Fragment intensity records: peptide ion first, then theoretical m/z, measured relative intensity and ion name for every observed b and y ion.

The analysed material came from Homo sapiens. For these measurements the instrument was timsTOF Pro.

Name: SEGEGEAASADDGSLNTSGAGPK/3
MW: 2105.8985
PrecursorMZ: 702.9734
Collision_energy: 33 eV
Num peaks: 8
429.2456 54 y5
660.2471 23 b7
731.2842 63 b8
731.3682 64 y8
824.3765 81 y18^2
844.4523 100 y9
931.4843 76 y10
1176.4287 35 b13

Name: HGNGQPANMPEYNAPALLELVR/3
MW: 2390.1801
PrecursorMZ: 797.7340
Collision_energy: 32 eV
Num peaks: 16
388.6754 77 b8^2
454.1956 100 b9^2
494.2106 39 b5
548.3297 49 y10^2
591.2634 45 b6
629.3981 50 y5
648.7750 77 b12^2
662.3005 48 b7
741.3149 96 b14^2
742.4822 79 y6
742.9090 49 y13^2
776.3434 80 b8
907.3839 43 b9
910.5720 53 y8
1133.4792 100 b11
1484.8108 33 y13

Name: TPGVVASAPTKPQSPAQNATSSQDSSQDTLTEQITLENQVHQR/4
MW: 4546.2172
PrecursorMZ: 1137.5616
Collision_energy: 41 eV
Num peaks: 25
355.1976 61 b4
440.2365 58 y3
454.2660 50 b5
455.7281 81 y7^2
525.3031 100 b6
539.3049 33 y4
612.3351 43 b7
619.3360 73 y10^2
661.3591 24 b14^2
683.3653 45 y11^2
683.3723 35 b8
745.4041 47 b16^2
781.4064 59 y6
866.4548 52 b18^2
901.9734 71 b19^2
910.4490 7 y7
952.4973 61 b20^2
996.0132 55 b21^2
1023.5330 29 y8
1070.5350 52 y18^2
1114.0511 91 y19^2
1124.5807 27 y9
1204.5880 80 b25^2
1237.6648 49 y10
1279.1099 59 y22^2

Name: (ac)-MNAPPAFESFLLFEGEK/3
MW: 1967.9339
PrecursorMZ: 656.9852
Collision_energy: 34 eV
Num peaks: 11
288.1013 95 b2
333.1768 57 y3
462.2195 48 y4
553.2439 95 b5
609.2878 88 y5
722.3719 54 y6
757.3823 96 y13^2
771.3494 31 b7
805.9087 86 y14^2
835.4560 100 y7
1069.5564 59 y9

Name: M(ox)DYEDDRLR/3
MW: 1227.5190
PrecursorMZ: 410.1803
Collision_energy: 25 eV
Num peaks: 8
280.1692 100 y4^2
288.2030 30 y2
337.6826 45 y5^2
402.2039 55 y6^2
483.7356 54 y7^2
541.2491 42 y8^2
555.1755 41 b4
674.3580 17 y5